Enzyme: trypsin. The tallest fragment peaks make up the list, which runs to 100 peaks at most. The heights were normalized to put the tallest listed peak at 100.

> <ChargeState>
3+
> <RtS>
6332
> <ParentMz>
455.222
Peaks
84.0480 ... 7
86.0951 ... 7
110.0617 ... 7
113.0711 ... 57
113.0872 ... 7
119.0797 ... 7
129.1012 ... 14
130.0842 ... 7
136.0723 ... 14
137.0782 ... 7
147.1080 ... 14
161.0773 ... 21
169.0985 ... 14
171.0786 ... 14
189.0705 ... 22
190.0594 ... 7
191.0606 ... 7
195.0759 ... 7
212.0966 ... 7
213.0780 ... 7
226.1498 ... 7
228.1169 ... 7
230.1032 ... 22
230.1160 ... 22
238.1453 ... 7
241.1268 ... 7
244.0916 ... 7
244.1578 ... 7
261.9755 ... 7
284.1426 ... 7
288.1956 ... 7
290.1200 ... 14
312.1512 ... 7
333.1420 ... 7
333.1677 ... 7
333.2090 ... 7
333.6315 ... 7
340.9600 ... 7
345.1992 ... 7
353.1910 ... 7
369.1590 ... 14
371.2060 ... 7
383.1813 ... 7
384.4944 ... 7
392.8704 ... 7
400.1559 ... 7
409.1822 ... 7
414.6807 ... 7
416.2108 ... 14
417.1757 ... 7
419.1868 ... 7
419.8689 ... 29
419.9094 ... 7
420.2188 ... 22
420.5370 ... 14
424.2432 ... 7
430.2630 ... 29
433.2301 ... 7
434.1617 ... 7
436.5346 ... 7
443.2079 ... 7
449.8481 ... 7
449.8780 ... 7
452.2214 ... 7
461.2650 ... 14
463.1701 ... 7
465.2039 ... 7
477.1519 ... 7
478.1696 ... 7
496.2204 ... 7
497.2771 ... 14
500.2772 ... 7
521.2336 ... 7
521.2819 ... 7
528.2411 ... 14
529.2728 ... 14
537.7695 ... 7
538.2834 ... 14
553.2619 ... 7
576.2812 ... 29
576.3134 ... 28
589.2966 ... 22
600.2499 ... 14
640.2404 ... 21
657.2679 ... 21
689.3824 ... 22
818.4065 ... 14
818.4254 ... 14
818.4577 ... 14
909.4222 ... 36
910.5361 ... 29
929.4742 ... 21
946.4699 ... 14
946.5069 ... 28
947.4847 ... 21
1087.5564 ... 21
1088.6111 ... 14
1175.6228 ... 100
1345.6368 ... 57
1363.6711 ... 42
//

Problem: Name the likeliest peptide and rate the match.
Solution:
- GMTQQELDDAKK [0.99]

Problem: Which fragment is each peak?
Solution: y10 1175.6228 | y5 576.3134 | b2 189.0705 | y6 689.3824 | a2 161.0773 | b6-H2O 657.2679 | y8-NH3 929.4742 | y1-H2O 129.1012 | y1 147.1080 | b3 290.1200 | y4 461.2650 | b5-H2O 528.2411 | y9-NH3++ 529.2728 | b11-H2O++ 600.2499 | y7 818.4254 | y8 946.4699 | immonium L/I 86.0951 | y1-NH3 130.0842 | y6++ 345.1992 | b4-H2O 400.1559 | y9++ 537.7695

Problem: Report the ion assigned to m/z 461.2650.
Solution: For m/z 461.2650, the assignment is y4: the last 4 residues (DAKK), charge 1+.

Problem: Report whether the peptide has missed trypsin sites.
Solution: 1 skipped, after K11.

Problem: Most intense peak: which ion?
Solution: The identity of the m/z 1175.6228 peak is y10: the last 10 residues (TQQELDDAKK), charge 1+.